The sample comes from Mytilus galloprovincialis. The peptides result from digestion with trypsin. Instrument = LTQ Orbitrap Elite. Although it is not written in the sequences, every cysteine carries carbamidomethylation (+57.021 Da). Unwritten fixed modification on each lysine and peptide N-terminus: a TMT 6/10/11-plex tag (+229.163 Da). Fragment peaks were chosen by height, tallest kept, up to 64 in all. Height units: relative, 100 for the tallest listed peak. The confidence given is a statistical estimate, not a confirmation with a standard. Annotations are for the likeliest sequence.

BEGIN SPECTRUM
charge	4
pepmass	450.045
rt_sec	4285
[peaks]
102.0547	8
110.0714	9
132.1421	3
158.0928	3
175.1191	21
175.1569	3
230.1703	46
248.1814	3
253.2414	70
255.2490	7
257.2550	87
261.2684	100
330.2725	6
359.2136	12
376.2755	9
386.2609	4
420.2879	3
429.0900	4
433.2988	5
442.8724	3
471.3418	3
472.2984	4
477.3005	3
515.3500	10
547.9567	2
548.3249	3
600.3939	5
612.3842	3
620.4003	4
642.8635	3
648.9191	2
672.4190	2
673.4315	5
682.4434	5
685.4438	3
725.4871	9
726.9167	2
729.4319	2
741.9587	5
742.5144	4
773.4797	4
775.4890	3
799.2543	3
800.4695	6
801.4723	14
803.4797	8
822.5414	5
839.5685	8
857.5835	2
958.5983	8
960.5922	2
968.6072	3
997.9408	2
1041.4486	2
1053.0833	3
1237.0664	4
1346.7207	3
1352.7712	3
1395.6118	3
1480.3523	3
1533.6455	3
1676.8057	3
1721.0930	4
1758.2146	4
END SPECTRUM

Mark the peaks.
- y1 +R, 175.1191
- y4 +PIK, 742.5144
- y5 +P, 839.5685
- y5²⁺, 420.2879
- y6 +E, 968.6072
- b1 +E, 359.2136
- b2 +L, 472.2984
- b4 +KE, 958.5983
- y1-NH3, 158.0928
- y2-NH3, 515.3500
- y4-NH3, 725.4871
- y5-NH3, 822.5414
- immonium E, 102.0547
- whole tag, 230.1703

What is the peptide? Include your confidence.
1. ELKEPPIKR 0.99

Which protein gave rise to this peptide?
U4/U6.U5 tri-snRNP component SNU23 (MGAL_10B024014, A0A8B6DS35), residues 38 to 46; number of other genes with the same peptide: 2.

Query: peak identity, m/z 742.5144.
m/z 742.5144, ion y4, the last 4 residues (PIKR), charge 1+.

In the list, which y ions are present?
y1, y4, y5 and y6.

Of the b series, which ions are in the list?
b1, b2 and b4.